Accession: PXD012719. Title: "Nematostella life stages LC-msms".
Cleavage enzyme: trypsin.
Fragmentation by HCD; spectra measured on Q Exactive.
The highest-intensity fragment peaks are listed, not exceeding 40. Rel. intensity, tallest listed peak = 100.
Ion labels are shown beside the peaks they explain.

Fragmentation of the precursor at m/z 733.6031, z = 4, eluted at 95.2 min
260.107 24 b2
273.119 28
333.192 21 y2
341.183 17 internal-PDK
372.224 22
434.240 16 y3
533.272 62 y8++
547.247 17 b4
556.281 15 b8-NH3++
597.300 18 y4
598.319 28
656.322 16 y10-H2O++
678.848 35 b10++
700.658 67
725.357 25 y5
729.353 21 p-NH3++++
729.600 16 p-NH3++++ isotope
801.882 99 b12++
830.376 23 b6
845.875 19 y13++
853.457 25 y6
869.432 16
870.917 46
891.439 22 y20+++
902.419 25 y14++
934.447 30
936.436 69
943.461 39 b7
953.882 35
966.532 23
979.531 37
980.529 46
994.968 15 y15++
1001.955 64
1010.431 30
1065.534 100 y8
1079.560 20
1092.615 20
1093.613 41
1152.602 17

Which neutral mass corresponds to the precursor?
Applying (m/z − 1.00728) × 4 yields 2930.383 Da.

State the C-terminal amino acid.
Lysine, written K.

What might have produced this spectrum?
1) MQMRPWLK[+57.0215]IDMDYTPDKQYTWK (confidence 90%)

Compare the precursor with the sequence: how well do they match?
The calculated m/z is 733.6052, so the error is -2.9 ppm.

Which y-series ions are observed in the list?
y2, y3, y4, y5, y6, y8, y13, y14, y15 and y20.